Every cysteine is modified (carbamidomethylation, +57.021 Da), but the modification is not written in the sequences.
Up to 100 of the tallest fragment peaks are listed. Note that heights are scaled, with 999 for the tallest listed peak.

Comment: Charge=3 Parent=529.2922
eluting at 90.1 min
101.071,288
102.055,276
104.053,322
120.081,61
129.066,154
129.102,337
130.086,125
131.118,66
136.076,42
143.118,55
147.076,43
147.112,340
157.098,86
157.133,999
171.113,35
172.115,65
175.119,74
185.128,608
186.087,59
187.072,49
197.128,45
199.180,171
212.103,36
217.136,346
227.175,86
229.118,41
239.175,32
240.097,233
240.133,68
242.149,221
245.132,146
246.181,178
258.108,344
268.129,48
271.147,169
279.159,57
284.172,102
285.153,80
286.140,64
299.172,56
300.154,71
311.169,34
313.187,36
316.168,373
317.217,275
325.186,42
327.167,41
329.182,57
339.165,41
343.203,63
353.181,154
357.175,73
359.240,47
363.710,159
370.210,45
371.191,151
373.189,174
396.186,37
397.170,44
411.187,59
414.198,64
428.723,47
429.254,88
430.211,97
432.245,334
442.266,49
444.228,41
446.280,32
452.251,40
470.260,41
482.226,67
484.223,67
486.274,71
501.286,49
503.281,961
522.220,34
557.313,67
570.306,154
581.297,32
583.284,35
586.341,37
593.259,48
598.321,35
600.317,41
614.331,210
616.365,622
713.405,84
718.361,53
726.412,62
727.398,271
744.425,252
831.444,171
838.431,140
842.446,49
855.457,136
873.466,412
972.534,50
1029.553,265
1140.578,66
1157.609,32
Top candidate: ALMLQGVEQLADAVK 0.99
PTMs: none | Monoisotopic mass: 1584.8545 Da | Precursor mass error: +0.2 ppm | Bonds covered: 13 of 14 | Neutral mass: 1584.855 Da | Stretches of unproven order: A1-L2
Fragment assignments: 147.112 (y1) | 246.181 (y2) | 317.217 (y3) | 432.245 (y4) | 503.281 (y5) | 616.365 (y6) | 744.425 (y7) | 873.466 (y8) | 972.534 (y9) | 1029.553 (y10) | 1157.609 (y11) | 185.128 (b2) | 316.168 (b3) | 429.254 (b4) | 557.313 (b5) | 614.331 (b6) | 713.405 (b7) | 842.446 (b8) | 129.102 (y1-H2O) | 130.086 (y1-NH3) | 726.412 (y7-H2O) | 727.398 (y7-NH3) | 363.710 (y7-H2O++) | 855.457 (y8-H2O) | 428.723 (y8-NH3++) | 1140.578 (y11-NH3) | 570.306 (y11-H2O++) | 157.133 (a2) | 586.341 (a6) | 143.118 (int(AV-CO)) | 157.098 (int(GV)) | 171.113 (int(AV)) | 186.087 (int(QG)) | 187.072 (int(AD)) | 217.136 (int(LM-CO)) | 229.118 (int(VE)) | 240.097 (int(EQ-H2O)) | 242.149 (int(LQ)) | 245.132 (int(LM)) | 258.108 (int(EQ)) | 268.129 (int(GVE-H2O)) | 285.153 (int(QGV)) | 286.140 (int(GVE)) | 299.172 (int(LQG)) | 300.154 (int(LAD)) | 313.187 (int(QLA)) | 339.165 (int(VEQ-H2O)) | 353.181 (int(EQL-H2O)) | 357.175 (int(VEQ)) | 371.191 (int(EQL)) | 373.189 (int(MLQ)) | 414.198 (int(QGVE)) | 430.211 (int(MLQG)) | 470.260 (int(VEQL)) | 486.274 (int(LMLQ)) | 101.071 (Imm-Q) | 102.055 (Imm-E) | 104.053 (Imm-M)

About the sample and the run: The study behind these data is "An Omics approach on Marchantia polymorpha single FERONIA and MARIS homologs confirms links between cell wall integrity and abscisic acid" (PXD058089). The sample was obtained from Marchantia polymorpha. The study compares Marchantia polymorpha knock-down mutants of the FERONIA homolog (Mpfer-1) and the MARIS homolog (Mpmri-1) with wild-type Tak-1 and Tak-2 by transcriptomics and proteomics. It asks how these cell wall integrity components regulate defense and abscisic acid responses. Enzyme used for proteolysis: trypsin. Fragmentation by HCD; spectra measured on Q Exactive Plus.